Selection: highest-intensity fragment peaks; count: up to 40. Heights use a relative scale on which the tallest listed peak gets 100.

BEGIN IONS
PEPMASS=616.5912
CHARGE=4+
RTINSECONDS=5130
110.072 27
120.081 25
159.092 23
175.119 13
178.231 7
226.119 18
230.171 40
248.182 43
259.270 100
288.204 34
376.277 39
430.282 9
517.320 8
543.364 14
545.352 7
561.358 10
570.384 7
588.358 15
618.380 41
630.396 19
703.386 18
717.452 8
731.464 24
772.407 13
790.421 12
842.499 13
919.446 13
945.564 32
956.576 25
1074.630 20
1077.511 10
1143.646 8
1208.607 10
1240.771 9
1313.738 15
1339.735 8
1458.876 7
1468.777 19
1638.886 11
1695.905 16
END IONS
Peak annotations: imm. W (159.092) | tag ion (230.171) | y1 (376.277) | b3 (517.320) | y3 (561.358) | b4 (588.358) | y4 (618.380) | b5 (703.386) | y5 (731.464) | b6-H2O (772.407) | b6 (790.421) | y6-NH3 (842.499) | b7-H2O (919.446) | y7 (956.576) | b9-H2O (1077.511) | b10 (1208.607)
Assignment: [TMT6plex]-ISSADSM[Oxidation]ASLWIPQLGGQK[TMT6plex]
Confidence: 99%
PTMs: a TMT 6/10/11-plex tag on the N-terminus, oxidation on M7 and a TMT 6/10/11-plex tag on K19 | Formula: C103[13C]8H181N25[15N]2O33S | Precursor mass error: +4.5 ppm | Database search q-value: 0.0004 | Source protein: Quinol oxidase subunit 2 (qoxA, P34957) | Position in protein: 169-187 | Species: Bacillus subtilis | Observed mass: 2462.336 Da | Order not shown by the fragments: I1-S3, M7-L10, W11-I12, P13-Q14, G17-Q18

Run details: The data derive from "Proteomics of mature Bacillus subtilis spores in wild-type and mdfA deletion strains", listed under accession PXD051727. Sample species: Bacillus subtilis PY79. Spores lysed in 8 M urea, reduced with TCEP, alkylated with chloroacetamide, digested with LysC and trypsin, C18 desalted, TMT10plex labelled, high-pH reversed-phase fractionated into 8 fractions; nano-UPLC C18 with Orbitrap Fusion Lumos HCD data-dependent acquisition. enzyme=trypsin.